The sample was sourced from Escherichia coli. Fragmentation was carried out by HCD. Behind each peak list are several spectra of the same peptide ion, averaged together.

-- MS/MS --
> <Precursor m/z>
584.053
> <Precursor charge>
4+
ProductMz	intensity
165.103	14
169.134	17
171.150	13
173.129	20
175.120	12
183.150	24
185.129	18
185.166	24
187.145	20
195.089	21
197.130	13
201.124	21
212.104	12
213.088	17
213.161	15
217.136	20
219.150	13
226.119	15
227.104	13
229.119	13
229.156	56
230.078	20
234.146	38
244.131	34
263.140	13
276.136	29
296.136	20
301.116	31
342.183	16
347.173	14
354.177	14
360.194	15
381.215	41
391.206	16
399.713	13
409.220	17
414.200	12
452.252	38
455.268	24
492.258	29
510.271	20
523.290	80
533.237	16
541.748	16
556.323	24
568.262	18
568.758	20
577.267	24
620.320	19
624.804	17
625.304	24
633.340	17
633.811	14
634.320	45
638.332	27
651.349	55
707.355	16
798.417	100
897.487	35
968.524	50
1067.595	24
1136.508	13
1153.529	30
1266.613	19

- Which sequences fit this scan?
  GHTLTQSQNDALVAVFQAAFSK, probability 0.99

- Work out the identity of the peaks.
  [(185.129, "int. AL"), (185.166, "int. LV-CO"), (195.089, "b2"), (213.161, "int. LV"), (230.078, "int. ND"), (234.146, "y2"), (276.136, "int. FQ"), (296.136, "b3"), (301.116, "int. NDA"), (347.173, "int. FQA"), (354.177, "b7-H2O++"), (381.215, "y3"), (399.713, "y7++"), (409.220, "b4"), (414.200, "int. NDAL"), (452.252, "y4"), (492.258, "b5-H2O"), (510.271, "b5"), (523.290, "y5"), (533.237, "b10-NH3++"), (541.748, "b10++"), (568.262, "b11-H2O++"), (568.758, "b11-NH3++"), (577.267, "b11++"), (620.320, "b6-H2O"), (624.804, "b12-H2O++"), (625.304, "b12-H2O++ isotope"), (633.340, "y6-H2O"), (633.811, "b12++"), (634.320, "y6-NH3"), (638.332, "b6"), (651.349, "y6"), (707.355, "b7-H2O"), (798.417, "y7"), (897.487, "y8"), (968.524, "y9"), (1067.595, "y10"), (1136.508, "b11-NH3"), (1153.529, "b11"), (1266.613, "b12")]